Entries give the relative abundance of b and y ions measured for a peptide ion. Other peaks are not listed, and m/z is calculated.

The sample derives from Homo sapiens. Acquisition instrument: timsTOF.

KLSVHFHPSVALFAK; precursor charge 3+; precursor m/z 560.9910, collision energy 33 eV
776.935   999 y14++
627.343   917 y11++
549.340   825 y5+
242.186   770 b2+
602.335   770 b11++
832.493   715 y8+
969.552   605 y9+
565.346   467 b5+
1116.620   458 y10+
849.473   431 b7+
735.440   422 y7+
720.393   385 y13++
365.218   358 y3+

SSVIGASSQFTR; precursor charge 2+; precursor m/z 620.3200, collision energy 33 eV
853.416   999 y8+
274.140   419 b3+
796.395   338 y7+
725.358   283 y6+
444.245   220 b5+
551.294   207 y4+
638.326   203 y5+
966.500   130 y9+
602.314   50 b7+

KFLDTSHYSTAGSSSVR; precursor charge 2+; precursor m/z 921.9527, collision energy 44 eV
605.329   999 b5+
504.282   935 b4+
851.422   886 y9+
1079.516   822 b9+
663.342   741 y7+
1014.485   628 y10+
764.390   612 y8+

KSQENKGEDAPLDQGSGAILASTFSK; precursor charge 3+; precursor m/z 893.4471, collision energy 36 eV
234.145   999 y2+
592.781   831 b11++
796.420   810 y16++
753.414   757 y7+
901.437   704 b8+
866.498   652 y8+
1099.040   641 b22++
640.330   494 y6+
1087.501   368 b10+

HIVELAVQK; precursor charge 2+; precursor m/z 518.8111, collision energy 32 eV
251.150   999 b2+
786.472   987 y7+
558.361   733 y5+
592.345   728 b5+
445.277   572 y4+
374.240   491 y3+
479.261   479 b4+
687.404   468 y6+
663.382   358 b6+
350.219   289 b3+
762.451   243 b7+
899.556   237 y8+

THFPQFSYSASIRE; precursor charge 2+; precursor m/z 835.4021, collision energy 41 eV
386.182   999 b3+
504.278   490 y4+
1284.622   411 y11+
912.442   405 y8+
239.114   355 b2+
1187.569   319 y10+
483.235   233 b4+
662.347   147 y6+
825.410   147 y7+

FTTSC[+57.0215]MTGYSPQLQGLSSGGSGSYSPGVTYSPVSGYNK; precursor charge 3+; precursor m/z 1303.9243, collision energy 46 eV
853.407   999 y16++
684.843   823 y13++
261.156   742 y2+
764.394   691 y7+
568.273   536 y5+
728.359   536 y14++
829.322   521 b7+
1069.487   485 y22++
809.891   478 y15++
1218.569   463 y25++
1368.679   426 y13+
728.274   404 b6+
667.341   382 y6+
851.426   375 y8+
1115.537   367 y10+
881.918   353 y17++
1455.711   279 y14+
1049.407   257 b9+
597.234   242 b5+
1136.439   213 b10+
1014.489   206 y9+
1214.605   191 y11+
1474.634   73 b13+

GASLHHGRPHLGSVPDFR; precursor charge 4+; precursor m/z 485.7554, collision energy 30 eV
322.187   999 y2+
525.771   657 b10++
582.313   605 b11++
737.887   504 y13++
654.339   473 b13++
534.267   460 y4+
437.214   434 y3+
669.357   394 y12++
466.241   386 b5+
883.448   254 b17++
633.336   228 y5+
603.300   215 b6+
777.389   215 y7+
457.241   197 b9++
610.823   171 b12++
816.422   145 b8+
329.182   105 b4+

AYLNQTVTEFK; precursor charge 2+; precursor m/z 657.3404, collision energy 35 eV
724.388   999 y6+
294.181   900 y2+
891.457   801 b8+
524.271   679 y4+
691.341   641 b6+
423.224   617 y3+
966.489   506 y8+
852.446   432 y7+
348.192   419 b3+
623.340   419 y5+
1079.573   271 y9+

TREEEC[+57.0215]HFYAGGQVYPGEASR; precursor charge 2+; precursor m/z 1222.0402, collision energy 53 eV
262.151   999 y2+
516.241   972 b4+
1120.538   693 y11+
1191.575   599 y12+
1252.505   160 b9+

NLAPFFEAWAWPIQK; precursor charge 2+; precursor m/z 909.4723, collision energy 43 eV
299.171   999 b3+
485.308   967 y4+
999.541   690 y8+
890.441   611 b8+
543.293   579 b5+
671.388   516 y5+
742.425   365 y6+
928.504   349 y7+
1128.584   293 y9+
1275.652   293 y10+
275.171   230 y2+
1519.773   71 y12+

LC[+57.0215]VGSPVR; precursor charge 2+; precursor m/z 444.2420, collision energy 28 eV
614.362   999 y6+
515.294   499 y5+
774.393   427 y7+
373.190   160 b3+
274.122   136 b2+
371.240   128 y3+
458.272   102 y4+

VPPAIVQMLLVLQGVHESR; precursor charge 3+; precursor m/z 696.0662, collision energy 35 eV
463.246   999 y8++
925.485   924 y8+
804.948   759 y14++
755.414   706 y13++
577.371   691 b6+
478.302   661 b5+
264.630   593 y4++
684.342   571 y6+
528.253   548 y4+
945.535   548 y17++
391.194   526 y3+
812.401   368 y7+
1250.722   368 y11+
949.554   308 b9+
627.321   285 y5+
1024.553   218 y9+
1137.637   210 y10+
365.218   75 b4+

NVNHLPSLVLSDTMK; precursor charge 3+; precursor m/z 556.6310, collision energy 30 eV
694.344   999 y6+
581.260   960 y5+
465.220   804 b4+
762.389   609 b7+
777.421   585 y14++
793.412   414 y7+
578.305   390 b5+
1090.581   367 y10+